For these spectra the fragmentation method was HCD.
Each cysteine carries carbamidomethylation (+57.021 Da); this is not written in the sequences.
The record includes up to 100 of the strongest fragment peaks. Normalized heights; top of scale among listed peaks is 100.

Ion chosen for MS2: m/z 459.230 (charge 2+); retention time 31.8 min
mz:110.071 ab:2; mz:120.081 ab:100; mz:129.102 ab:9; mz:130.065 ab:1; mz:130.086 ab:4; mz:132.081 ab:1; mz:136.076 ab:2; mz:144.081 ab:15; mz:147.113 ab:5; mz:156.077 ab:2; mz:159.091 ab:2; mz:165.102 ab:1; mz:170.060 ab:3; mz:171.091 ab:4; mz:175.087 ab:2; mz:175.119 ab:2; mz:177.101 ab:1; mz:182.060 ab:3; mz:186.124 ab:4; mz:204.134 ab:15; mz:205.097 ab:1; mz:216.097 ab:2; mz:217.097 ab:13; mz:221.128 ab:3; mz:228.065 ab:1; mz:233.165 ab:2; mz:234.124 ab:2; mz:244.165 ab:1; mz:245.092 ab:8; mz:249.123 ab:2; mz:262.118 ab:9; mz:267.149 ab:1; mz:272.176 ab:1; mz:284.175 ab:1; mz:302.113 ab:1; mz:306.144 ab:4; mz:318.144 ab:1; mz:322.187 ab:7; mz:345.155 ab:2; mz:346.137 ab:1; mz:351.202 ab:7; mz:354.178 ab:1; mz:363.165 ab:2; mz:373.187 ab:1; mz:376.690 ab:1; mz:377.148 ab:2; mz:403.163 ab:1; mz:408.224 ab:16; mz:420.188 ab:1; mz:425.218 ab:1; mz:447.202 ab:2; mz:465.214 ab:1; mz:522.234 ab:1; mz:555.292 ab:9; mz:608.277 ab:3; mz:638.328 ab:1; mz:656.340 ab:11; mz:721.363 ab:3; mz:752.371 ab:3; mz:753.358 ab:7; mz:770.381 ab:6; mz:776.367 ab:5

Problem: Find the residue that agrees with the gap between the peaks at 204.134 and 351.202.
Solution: Peak-to-peak difference 147.068; matches phenylalanine (F), residue mass 147.068.

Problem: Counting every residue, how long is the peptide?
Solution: The peptide has 8 residues.

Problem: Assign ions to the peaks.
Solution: 147.11: y1 +K, 204.13: y2 +G, 351.20: y3 +F, 408.22: y4 +G, 555.29: y5 +F, 656.34: y6 +T, 770.38: y7 +N, 262.12: b2 +FN, 363.17: b3 +T, 129.10: y1-H2O, 130.09: y1-NH3, 186.12: y2-H2O, 638.33: y6-H2O, 752.37: y7-H2O, 753.36: y7-NH3, 376.69: y7-H2O++, 245.09: b2-NH3, 345.16: b3-H2O, 346.14: b3-NH3, 234.12: a2, 177.10: int FG-CO, 205.10: int FG, 216.10: int NT, 221.13: int TF-CO, 249.12: int TF, 306.14: int TFG, 420.19: int NTFG, 120.08: immonium F

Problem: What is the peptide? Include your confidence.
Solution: FNTFGFGK (very high, 99%)